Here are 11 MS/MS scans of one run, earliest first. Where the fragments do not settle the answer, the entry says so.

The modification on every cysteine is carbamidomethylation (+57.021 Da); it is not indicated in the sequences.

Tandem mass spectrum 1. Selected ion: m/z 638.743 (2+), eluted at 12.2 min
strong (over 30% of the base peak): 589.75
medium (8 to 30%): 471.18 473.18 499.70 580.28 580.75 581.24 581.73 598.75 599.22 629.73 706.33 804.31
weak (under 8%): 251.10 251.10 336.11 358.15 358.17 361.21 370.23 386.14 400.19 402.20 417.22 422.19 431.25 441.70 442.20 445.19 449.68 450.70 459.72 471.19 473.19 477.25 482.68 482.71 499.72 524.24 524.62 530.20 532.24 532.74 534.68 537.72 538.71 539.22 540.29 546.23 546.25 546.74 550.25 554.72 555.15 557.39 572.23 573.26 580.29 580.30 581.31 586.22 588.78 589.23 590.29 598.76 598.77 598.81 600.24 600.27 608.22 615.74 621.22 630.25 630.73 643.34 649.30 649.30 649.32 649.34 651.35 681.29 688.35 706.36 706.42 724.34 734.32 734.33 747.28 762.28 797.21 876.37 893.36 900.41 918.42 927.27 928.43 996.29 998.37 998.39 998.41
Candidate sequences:
1. DYGHGS[Phospho]YGGQR: very high, 99%
Theoretical neutral mass: 1275.4670 Da
Share of listed intensity explained: 60%
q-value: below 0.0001
Measured neutral mass: 1275.471 Da
Fragment matches: 589.75 -> p-H3PO4++, 706.33 -> y7-H3PO4, 581.24 -> y10++, 804.31 -> y7, 629.73 -> p-H2O++, 499.70 -> y9++, 580.28 -> y5, 471.18 -> y8++, 473.18 -> b4, 599.22 -> b6-H3PO4, 762.28 -> b7-H3PO4, 747.28 -> y6, 530.20 -> b5, 445.19 -> a4, 998.39 -> y9, 450.70 -> y9-H3PO4++, 649.30 -> y6-H3PO4, 417.22 -> y4, 336.11 -> b3, 251.10 -> a2, 532.24 -> y10-H3PO4++, 900.41 -> y9-H3PO4, 400.19 -> y4-NH3, 422.19 -> y8-H3PO4++, 572.23 -> y10-H2O++

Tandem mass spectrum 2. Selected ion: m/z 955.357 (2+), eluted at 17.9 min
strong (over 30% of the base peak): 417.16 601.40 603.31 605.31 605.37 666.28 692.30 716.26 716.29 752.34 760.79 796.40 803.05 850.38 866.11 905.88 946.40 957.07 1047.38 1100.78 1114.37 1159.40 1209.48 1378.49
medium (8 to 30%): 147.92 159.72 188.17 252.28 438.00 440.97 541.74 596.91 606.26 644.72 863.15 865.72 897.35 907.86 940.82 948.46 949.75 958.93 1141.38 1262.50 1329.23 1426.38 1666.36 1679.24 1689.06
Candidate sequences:
1. AACSAAAMEEDS[Phospho]EASSSR: very low, 15%
2. AACSAAAMEEDSEASS[Phospho]SR: very low, 15%
3. AACSAAAMEEDSEAS[Phospho]SSR: very low, 15%
4. AACSAAAMEEDSEASSS[Phospho]R: very low, 15%
The doubt is over which residue is modified.
Measured neutral mass: 1908.699 Da
Fragment matches for the first candidate: 760.79 -> y14++, 1047.38 -> y9, 716.26 -> y13-H2O++, 1378.49 -> y12, 1159.40 -> y10-NH3, 1209.48 -> y11-H3PO4, 716.29 -> b8-H2O

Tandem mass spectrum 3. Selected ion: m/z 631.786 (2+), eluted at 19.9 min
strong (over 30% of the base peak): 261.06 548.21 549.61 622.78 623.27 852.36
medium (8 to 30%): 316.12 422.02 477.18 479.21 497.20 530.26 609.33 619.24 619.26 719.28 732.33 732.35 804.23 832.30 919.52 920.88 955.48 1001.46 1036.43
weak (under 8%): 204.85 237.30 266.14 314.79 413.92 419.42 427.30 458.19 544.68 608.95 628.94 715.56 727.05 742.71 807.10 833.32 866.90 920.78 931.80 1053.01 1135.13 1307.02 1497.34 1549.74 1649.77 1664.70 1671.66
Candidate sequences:
1. QVDSTLAAY[Phospho]SK: high, 85%
2. QVDSTLAAYS[Phospho]K: very low, 5%
The doubt is over which residue is modified.
Theoretical neutral mass: 1261.5591 Da
Share of listed intensity explained: 34%
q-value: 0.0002
Measured neutral mass: 1261.557 Da
Fragment matches for the first candidate: 622.78 -> p-H2O++, 548.21 -> y4, 623.27 -> p-NH3++, 619.26 -> y5, 732.33 -> y6, 477.18 -> y3

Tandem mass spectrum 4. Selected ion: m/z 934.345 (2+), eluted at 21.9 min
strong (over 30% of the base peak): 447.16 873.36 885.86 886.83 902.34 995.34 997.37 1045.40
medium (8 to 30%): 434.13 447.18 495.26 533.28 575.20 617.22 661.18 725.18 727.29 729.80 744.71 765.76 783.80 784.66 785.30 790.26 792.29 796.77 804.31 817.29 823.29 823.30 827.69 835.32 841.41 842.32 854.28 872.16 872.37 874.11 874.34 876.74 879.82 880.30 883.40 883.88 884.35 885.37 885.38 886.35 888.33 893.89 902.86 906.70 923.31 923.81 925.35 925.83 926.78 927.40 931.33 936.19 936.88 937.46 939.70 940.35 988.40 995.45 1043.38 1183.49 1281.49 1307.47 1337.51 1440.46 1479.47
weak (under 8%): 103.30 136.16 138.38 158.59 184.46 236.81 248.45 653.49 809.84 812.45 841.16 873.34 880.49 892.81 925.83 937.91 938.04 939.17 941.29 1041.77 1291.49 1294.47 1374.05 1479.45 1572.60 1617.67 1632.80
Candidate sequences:
1. M[Oxidation]GGGGAMNMGDPY[Phospho]GSGGQK: low, 45%
2. MGGGGAM[Oxidation]NMGDPY[Phospho]GSGGQK: very low, 30%
3. MGGGGAMNM[Oxidation]GDPY[Phospho]GSGGQK: very low, 10%
The doubt is over which residue is modified.
Measured neutral mass: 1866.675 Da
Fragment matches for the first candidate: 995.34 -> b11, 447.16 -> b6, 902.34 -> p-CH4SO++, 1045.40 -> y10, 885.86 -> p-H3PO4++ isotope, 925.35 -> p-H2O++, 823.29 -> b9, 823.30 -> y17-H2O++, 885.37 -> p-H3PO4++, 533.28 -> y6, 925.83 -> p-NH3++, 1479.47 -> b15, 880.30 -> b10, 931.33 -> b11-CH4SO, 873.34 -> y8

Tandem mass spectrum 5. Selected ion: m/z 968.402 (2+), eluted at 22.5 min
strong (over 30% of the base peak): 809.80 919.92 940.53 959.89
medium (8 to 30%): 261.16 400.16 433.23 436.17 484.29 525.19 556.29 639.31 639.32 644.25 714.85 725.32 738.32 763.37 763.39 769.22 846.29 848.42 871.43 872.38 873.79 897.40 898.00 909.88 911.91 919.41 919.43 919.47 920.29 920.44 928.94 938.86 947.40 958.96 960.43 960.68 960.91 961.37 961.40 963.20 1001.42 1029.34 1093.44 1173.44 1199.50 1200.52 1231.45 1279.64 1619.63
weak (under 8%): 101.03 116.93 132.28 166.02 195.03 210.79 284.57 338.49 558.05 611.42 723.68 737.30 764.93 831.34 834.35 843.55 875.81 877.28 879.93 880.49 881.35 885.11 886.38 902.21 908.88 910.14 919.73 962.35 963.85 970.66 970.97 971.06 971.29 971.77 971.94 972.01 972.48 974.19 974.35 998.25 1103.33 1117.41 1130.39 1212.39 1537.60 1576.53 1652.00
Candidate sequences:
1. NIGRDT[Phospho]PTS[Phospho]AGPNSFNK: moderate, 65%
2. NIGRDT[Phospho]PT[Phospho]SAGPNSFNK: very low, 20%
The doubt is over which residue is modified.
Measured neutral mass: 1934.789 Da
Fragment matches for the first candidate: 959.89 -> p-NH3++, 639.32 -> b6-H3PO4, 261.16 -> y2, 556.29 -> b5, 763.37 -> y7, 919.41 -> p-H3PO4++, 1001.42 -> y9, 1199.50 -> y11, 1173.44 -> b10, 737.30 -> b6, 834.35 -> b7

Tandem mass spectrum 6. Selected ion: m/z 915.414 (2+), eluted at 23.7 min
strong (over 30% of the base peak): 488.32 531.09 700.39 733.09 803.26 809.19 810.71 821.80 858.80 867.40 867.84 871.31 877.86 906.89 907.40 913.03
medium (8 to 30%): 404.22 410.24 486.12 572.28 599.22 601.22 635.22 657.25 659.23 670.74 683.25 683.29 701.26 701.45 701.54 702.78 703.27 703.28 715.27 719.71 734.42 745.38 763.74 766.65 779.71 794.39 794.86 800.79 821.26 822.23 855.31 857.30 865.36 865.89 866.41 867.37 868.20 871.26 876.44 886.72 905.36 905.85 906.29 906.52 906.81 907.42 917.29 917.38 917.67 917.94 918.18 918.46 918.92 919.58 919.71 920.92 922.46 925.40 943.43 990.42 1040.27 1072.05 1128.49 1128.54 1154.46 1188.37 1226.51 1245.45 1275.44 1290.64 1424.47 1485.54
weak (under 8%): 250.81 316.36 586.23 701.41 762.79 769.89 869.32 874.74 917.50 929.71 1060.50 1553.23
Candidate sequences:
1. NQEDNTGKY[Phospho]PDIISR: high, 90%
Theoretical neutral mass: 1828.7993 Da
Share of listed intensity explained: 17%
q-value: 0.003
Measured neutral mass: 1828.813 Da
Fragment matches: 907.40 -> p-NH3++ isotope, 906.89 -> p-NH3++, 488.32 -> y4, 700.39 -> y6, 925.40 -> y7-H2O, 601.22 -> b5, 866.41 -> p-H3PO4++, 1128.54 -> y9, 943.43 -> y7

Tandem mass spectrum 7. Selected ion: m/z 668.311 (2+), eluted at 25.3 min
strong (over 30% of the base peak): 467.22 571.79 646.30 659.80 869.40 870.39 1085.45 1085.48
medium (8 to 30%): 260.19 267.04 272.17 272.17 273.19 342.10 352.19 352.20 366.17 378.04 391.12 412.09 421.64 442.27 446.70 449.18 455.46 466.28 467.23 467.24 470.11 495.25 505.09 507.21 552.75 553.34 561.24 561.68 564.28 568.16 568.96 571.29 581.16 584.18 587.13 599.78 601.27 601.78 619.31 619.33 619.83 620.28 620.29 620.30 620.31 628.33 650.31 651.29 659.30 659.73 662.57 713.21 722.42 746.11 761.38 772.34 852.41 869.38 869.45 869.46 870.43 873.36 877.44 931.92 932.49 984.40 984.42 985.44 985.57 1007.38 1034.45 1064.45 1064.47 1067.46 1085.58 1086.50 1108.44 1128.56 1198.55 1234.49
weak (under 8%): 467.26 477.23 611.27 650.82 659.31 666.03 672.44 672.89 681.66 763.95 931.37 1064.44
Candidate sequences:
1. HLTDPSY[Phospho]GIPR: very high, 99%
Theoretical neutral mass: 1334.6020 Da
Share of listed intensity explained: 24%
Measured neutral mass: 1334.607 Da
Fragment matches: 869.40 -> y7, 1085.48 -> y9, 467.22 -> b4, 659.80 -> p-NH3++, 599.78 -> y10++, 352.20 -> b3, 984.42 -> y8, 1067.46 -> y9-H2O, 272.17 -> y2, 619.31 -> p-H3PO4++, 772.34 -> y6, 659.30 -> p-H2O++, 564.28 -> b5, 1064.45 -> b9, 1198.55 -> y10, 442.27 -> y4

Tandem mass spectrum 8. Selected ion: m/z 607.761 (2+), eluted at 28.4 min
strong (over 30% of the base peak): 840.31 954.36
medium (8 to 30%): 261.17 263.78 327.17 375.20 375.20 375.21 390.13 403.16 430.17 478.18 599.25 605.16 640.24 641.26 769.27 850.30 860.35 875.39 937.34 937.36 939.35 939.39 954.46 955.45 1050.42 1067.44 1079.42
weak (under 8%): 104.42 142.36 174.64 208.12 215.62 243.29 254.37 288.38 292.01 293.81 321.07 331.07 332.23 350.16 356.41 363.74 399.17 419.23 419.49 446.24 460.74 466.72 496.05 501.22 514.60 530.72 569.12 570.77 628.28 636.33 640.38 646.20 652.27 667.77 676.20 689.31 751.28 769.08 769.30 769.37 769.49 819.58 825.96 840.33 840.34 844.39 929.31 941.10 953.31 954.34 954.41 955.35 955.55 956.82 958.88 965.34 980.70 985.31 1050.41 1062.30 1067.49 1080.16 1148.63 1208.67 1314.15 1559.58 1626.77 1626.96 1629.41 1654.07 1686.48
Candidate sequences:
1. FLNAESYY[Phospho]K: high, 90%
2. FLNAESY[Phospho]YK: very low, 10%
The doubt is over which residue is modified.
Theoretical neutral mass: 1213.5057 Da
Share of listed intensity explained: 36%
Measured neutral mass: 1213.507 Da
Fragment matches for the first candidate: 954.36 -> y7, 840.31 -> y6, 640.24 -> y4, 769.27 -> y5, 937.34 -> y7-NH3, 599.25 -> p-NH3++, 375.20 -> b3, 1050.42 -> y8-NH3, 1067.44 -> y8, 751.28 -> y5-H2O, 1050.41 -> b8-H2O, 446.24 -> b4

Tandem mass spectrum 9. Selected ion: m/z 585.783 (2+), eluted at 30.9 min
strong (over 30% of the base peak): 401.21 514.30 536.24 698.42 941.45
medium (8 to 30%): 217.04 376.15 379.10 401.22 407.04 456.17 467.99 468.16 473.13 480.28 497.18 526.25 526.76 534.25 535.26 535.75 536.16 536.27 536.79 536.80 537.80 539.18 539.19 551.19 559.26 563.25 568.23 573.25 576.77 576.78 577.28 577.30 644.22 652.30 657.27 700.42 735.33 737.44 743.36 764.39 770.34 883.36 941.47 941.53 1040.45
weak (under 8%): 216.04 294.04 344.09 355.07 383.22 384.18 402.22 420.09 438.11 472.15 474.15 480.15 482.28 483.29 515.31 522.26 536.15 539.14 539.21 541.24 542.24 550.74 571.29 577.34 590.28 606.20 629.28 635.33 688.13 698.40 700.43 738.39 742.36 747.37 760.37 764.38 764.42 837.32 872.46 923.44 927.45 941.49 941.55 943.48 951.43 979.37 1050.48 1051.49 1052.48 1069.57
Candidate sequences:
1. TQY[Phospho]LALPER: very high, 99%
Theoretical neutral mass: 1169.5482 Da
Share of listed intensity explained: 35%
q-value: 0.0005
Measured neutral mass: 1169.551 Da
Fragment matches: 941.45 -> y7, 698.42 -> y6, 401.21 -> y3, 514.30 -> y4, 535.26 -> y8++, 770.34 -> b6, 657.27 -> b5, 536.79 -> p-H3PO4++, 526.25 -> y8-H2O++, 576.77 -> p-H2O++, 923.44 -> y7-H2O, 216.04 -> imm Y(ph), 541.24 -> internal-Y[Phospho]LAL, 1051.49 -> y8-H2O, 1052.48 -> y8-NH3

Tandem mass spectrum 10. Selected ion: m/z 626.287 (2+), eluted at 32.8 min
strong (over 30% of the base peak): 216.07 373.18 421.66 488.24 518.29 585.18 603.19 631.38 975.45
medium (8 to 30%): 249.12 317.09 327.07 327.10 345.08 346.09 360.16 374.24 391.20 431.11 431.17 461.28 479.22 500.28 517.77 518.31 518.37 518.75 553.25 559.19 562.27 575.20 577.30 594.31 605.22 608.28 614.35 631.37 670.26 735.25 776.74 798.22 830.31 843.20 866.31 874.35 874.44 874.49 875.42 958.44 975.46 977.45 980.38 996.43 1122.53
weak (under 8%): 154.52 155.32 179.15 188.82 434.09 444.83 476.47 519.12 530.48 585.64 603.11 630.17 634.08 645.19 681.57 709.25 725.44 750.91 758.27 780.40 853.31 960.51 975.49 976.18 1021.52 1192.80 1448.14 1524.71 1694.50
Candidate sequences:
1. EFTY[Phospho]IGSLNK: very high, 99%
Theoretical neutral mass: 1250.5584 Da
Share of listed intensity explained: 32%
Measured neutral mass: 1250.559 Da
Fragment matches: 631.38 -> y6, 603.19 -> b4-H2O, 518.29 -> y5, 488.24 -> y8++, 975.46 -> y8, 577.30 -> p-H3PO4++, 360.16 -> b3-H2O, 1122.53 -> y9, 479.22 -> y8-H2O++, 614.35 -> y6-NH3, 374.24 -> y3, 461.28 -> y4, 553.25 -> y9-NH3++

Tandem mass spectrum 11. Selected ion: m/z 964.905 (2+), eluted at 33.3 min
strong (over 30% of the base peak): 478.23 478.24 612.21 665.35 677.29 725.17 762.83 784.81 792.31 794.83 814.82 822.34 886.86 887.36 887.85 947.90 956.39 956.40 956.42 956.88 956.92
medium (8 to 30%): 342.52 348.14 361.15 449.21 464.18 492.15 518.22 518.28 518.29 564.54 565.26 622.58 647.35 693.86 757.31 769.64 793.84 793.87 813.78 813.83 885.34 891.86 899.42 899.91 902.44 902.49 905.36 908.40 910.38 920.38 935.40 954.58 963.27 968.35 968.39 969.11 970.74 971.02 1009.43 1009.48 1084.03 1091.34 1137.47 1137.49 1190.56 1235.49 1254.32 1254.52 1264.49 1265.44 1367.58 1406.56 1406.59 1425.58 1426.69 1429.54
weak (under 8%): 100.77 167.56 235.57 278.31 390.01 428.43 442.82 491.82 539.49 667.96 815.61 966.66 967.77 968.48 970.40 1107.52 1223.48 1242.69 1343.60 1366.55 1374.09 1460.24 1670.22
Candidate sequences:
1. GVEGYGNDQTY[Phospho]FEEIK: very high, 99%
Theoretical neutral mass: 1927.7877 Da
Share of listed intensity explained: 23%
Measured neutral mass: 1927.795 Da
Fragment matches: 822.34 -> y13++, 665.35 -> y5, 784.81 -> y12-H2O++, 677.29 -> b7, 886.86 -> y14++, 956.39 -> p-NH3++, 792.31 -> b8, 793.84 -> y12++, 1235.49 -> y9-NH3, 1009.43 -> y7, 920.38 -> b9, 813.83 -> y13-NH3++, 518.28 -> y4, 1137.49 -> y8, 647.35 -> y5-H2O, 1406.56 -> y11-NH3, 1366.55 -> y10

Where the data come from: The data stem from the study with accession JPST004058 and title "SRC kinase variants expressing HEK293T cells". Sample organism: Homo sapiens. The sample: strain: HEK293T; material: cell lysate; extract: TiO2 phosphopeptide enrichment. Enzyme used for proteolysis: trypsin.